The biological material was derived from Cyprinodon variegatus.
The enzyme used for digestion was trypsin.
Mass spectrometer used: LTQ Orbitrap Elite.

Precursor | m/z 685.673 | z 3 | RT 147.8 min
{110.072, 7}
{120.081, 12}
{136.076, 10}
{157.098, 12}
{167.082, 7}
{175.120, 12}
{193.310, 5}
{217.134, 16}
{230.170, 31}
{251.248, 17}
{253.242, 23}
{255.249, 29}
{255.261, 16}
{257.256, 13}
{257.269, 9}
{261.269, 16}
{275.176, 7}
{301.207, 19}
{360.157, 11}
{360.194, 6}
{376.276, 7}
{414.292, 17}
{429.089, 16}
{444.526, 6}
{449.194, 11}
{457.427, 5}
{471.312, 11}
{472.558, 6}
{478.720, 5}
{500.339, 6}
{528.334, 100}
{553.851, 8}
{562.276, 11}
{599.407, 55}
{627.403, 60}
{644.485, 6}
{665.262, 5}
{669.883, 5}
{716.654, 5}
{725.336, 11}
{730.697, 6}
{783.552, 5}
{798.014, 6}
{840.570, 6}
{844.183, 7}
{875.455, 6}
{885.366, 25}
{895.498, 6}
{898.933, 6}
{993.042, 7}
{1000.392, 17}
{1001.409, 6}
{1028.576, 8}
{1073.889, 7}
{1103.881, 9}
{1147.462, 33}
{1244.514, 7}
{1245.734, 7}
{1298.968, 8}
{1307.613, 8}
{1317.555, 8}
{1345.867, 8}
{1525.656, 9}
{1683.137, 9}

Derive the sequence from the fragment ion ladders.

The precursor ion (m/z 685.673, charge 3+) has a neutral mass of 2053.997 Da.

y series, C-terminal residue first, counted from water plus a proton (19.018):
y1 175.120: +156.102 = R
y3 449.194: +274.074 = a gap, perhaps C(+57.02) + N
y4 562.276: +113.082 = L/I
y5 725.336: +163.060 = Y
y6 885.366: +160.030 = C(+57.02)
y7 1000.392: +115.026 = D
y8 1147.462: +147.070 = F
y9 1244.514: +97.052 = P
Last y ion to whole peptide (MH+): 810.49 = residues left unassigned

Here is the b series, read from the N-terminus and starting from a proton (1.007):
b1 301.207: +300.200 = A with the terminal +229.16
b2 414.292: +113.085 = L/I
b3 471.312: +57.020 = G
b4 528.334: +57.022 = G
b5 627.403: +99.069 = V

From b 627.403, y 1244.514 and the neutral mass: 184.09 = a gap, perhaps P + S

Putting the steps together: [TMT6plex]-ALGGV[gap 184.09]PFDC[Carbamidomethyl]YL[gap 274.074]R. This is not a full sequence. Any L could be I.

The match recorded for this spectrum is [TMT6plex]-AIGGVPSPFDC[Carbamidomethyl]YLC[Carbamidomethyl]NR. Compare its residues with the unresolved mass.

184.09 Da is PS, whose residues add up to 184.085.
274.074 Da is C[Carbamidomethyl]N, whose residues add up to 274.074.
The peptide's calculated mass is 2053.992 Da.

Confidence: 99%
Interpreted peaks: 175.120 -> y1 +R, 449.194 -> y3 +C[Carbamidomethyl]N, 562.276 -> y4 +L, 725.336 -> y5 +Y, 885.366 -> y6 +C[Carbamidomethyl], 1000.392 -> y7 +D, 1147.462 -> y8 +F, 1244.514 -> y9 +P, 301.207 -> b1 +[TMT6plex]-A, 414.292 -> b2 +I, 471.312 -> b3 +G, 528.334 -> b4 +G, 627.403 -> b5 +V, 500.339 -> a4, 599.407 -> a5, 157.098 -> internal GV, 360.157 -> internal PFD, 120.081 -> imm F, 136.076 -> imm Y, 230.170 -> whole tag